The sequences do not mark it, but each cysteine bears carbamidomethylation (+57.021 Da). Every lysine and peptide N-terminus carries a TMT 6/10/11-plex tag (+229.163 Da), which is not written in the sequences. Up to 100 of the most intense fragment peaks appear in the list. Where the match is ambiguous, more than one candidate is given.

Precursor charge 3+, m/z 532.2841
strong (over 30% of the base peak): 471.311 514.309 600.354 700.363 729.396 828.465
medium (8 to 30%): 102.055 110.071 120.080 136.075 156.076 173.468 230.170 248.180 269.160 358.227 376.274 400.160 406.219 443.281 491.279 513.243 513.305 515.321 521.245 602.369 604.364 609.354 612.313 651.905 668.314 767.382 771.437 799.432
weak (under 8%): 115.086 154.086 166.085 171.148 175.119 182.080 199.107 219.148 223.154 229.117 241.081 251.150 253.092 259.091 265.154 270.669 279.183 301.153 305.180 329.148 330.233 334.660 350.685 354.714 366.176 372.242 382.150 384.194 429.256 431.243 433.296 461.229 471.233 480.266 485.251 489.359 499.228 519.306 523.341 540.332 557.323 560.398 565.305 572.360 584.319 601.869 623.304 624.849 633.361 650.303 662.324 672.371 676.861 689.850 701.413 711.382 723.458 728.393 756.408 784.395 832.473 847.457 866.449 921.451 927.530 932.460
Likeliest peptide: QLEEVVFDHLH
Estimated confidence: 99%
Alternatives: none close
Mods: only the fixed ones; Error: -3.1 ppm; Explained intensity: 46%; Cleavages seen: 10 of 10; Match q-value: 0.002; From protein: mitochondrial processing peptidase (CTHT_0055060, G0SBW8); Location: 209-219; Observed mass: 1593.830 Da; Residues the ladder does not order: none
Peak assignments: 156.076 (y1); 269.160 (y2); 406.219 (y3); 521.245 (y4); 668.314 (y5); 334.660 (y5²⁺); 767.382 (y6); 384.194 (y6²⁺); 866.449 (y7); 358.227 (b1); 471.311 (b2); 600.354 (b3); 729.396 (b4); 828.465 (b5); 927.530 (b6); 251.150 (y2-H2O); 650.303 (y5-H2O); 711.382 (b4-H2O); 330.233 (a1); 572.360 (a3); 366.176 (int(DHL)); 400.160 (int(FDH)); 499.228 (int(VFDH)); 513.243 (int(FDHL)); 102.055 (E immonium); 110.071 (H immonium); 120.080 (F immonium); 230.170 (tag ion)

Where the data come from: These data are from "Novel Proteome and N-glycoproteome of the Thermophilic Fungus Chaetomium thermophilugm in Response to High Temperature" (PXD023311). Species of origin: Thermochaetoides thermophila. Recorded for this sample: strain: CGMCC 3.17990; material: mycelium; medium: CCM medium; time: 3 days growth; temperature: 30, 50 and 55 °C mixed in one TMT set; fraction: 8. The digesting enzyme was trypsin. Fragment spectra were generated by HCD and measured on Q Exactive Plus.